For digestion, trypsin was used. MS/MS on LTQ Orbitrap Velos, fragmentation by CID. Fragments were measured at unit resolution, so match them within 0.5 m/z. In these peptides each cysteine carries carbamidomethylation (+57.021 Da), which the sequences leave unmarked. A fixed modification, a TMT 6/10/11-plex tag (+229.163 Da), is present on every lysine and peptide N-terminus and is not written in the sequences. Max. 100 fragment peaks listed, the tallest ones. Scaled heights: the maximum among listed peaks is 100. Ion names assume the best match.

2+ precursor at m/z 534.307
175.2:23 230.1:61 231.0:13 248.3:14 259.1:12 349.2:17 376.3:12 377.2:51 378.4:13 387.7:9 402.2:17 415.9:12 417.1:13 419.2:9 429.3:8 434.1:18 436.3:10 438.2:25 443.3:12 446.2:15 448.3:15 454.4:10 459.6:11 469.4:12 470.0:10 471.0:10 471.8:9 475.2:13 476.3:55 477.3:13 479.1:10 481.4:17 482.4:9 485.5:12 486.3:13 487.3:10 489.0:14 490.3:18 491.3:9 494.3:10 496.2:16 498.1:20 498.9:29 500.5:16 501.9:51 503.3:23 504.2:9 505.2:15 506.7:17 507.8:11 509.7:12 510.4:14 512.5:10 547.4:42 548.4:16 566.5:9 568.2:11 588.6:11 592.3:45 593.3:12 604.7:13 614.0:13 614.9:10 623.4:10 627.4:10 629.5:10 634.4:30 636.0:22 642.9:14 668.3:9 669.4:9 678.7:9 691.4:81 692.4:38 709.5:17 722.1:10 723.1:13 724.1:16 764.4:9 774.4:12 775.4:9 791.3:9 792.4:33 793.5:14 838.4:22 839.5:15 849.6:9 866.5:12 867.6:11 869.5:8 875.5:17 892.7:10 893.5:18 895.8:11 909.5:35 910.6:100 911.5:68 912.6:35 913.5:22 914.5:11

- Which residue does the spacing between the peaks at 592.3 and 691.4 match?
  Gap: 99.1 | Match: valine (V) | Residue mass: 99.1

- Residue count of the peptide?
  8 amino acid residues.

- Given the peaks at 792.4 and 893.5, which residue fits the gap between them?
  The distance between the peaks is 101.1, which fits the residue mass of threonine (T), 101.0.

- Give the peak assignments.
    434.1 y4
  592.3 y6 +AS
  691.4 y7 +V
  476.3 b2 +FV
  547.4 b3 +A
  634.4 b4 +S
  792.4 b6 +GT
  893.5 b7 +T
  259.1 y2-NH3
  774.4 b6-H2O
  349.2 a1
  448.3 a2
  377.2 y3 or b1
  477.3 b2 isotope
  548.4 b3 isotope
  593.3 y6 isotope
  692.4 y7 isotope
  793.5 b6 isotope

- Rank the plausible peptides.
  FVASGTTR - 99%

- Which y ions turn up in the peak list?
  y4, y6 and y7.

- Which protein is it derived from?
  Mitochondrial carrier protein (PECAL_2P18870, A0A8J2SAC8), residues 13 to 20.